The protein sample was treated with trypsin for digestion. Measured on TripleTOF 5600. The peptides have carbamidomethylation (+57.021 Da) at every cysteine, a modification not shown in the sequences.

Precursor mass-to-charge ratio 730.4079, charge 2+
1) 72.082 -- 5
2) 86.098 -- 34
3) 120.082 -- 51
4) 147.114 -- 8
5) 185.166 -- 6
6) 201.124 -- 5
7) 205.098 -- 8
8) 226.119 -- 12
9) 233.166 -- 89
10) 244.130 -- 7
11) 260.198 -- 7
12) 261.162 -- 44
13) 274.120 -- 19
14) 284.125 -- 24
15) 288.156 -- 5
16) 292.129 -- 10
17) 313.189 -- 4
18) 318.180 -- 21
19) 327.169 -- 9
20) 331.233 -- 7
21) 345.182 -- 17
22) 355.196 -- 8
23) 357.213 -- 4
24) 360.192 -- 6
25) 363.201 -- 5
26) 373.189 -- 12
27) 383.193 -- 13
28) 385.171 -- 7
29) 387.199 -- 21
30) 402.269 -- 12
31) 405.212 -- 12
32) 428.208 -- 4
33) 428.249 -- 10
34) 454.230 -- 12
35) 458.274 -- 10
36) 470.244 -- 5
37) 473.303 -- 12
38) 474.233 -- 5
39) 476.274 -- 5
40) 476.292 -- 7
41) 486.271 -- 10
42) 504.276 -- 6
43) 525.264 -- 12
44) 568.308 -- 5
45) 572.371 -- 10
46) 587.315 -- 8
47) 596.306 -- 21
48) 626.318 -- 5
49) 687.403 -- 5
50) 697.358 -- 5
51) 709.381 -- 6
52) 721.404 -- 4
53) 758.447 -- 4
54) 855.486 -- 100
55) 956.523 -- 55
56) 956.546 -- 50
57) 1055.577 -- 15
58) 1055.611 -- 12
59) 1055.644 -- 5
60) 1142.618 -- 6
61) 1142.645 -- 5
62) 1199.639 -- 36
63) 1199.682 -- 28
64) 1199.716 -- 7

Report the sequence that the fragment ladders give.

Precursor m/z = 730.4079, charge = 2+, neutral mass = 1458.801 Da.

The y series goes from the C-terminus, and its starting value is water plus a proton (19.018):
y1 147.114: +128.096 = K
y2 260.198: +113.084 = L/I
y3 331.233: +71.035 = A
y4 402.269: +71.036 = A
y5 473.303: +71.034 = A
y6 572.371: +99.068 = V
y7 687.403: +115.032 = D
y8 758.447: +71.044 = A
y9 855.486: +97.039 = P
y10 956.546: +101.060 = T
y11 1055.611: +99.065 = V
y12 1142.645: +87.034 = S
y13 1199.682: +57.037 = G
Delta mass, final y ion to intact peptide (MH+): 260.13 = tentatively L/I + M(+15.99), or P + Y, order unknown

Start at 1.007 (a proton) and follow the b series from the N-terminus:
b2 261.162: +260.155 = tentatively F + L/I, order unknown
b3 318.180: +57.018 = G
b4 405.212: +87.032 = S
b5 504.276: +99.064 = V

What the steps support is (260.155 Da)GSVTPADVAAALK; they leave the rest open. Read L as L or I.

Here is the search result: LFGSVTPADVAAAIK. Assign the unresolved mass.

LF weighs 260.152, for the gap of 260.155.
Its calculated mass is 1458.808 Da, and the precursor gives 1458.801.

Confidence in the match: 99%
Assignments: {"855.486": "y9", "233.166": "a2", "120.082": "F immonium", "956.546": "y10", "261.162": "b2", "86.098": "L/I immonium", "1199.682": "y13", "284.125": "internal-PAD", "318.180": "b3", "387.199": "b4-H2O", "274.120": "internal-FGS-H2O", "383.193": "internal-PADV", "1055.611": "y11", "405.212": "b4", "473.303": "y5", "226.119": "internal-GSV-H2O", "525.264": "internal-PADVAA", "454.230": "internal-PADVA", "402.269": "y4", "486.271": "b5-H2O", "572.371": "y6", "428.249": "y9++", "292.129": "internal-FGS", "147.114": "y1", "587.315": "b6-H2O", "205.098": "internal-FG", "260.198": "y2", "244.130": "internal-GSV", "331.233": "y3", "385.171": "internal-TPAD", "504.276": "b5", "1142.645": "y12", "687.403": "y7", "201.124": "internal-VT", "288.156": "internal-SVT", "72.082": "V immonium", "313.189": "internal-VAAA", "758.447": "y8", "721.404": "parent-H2O++"}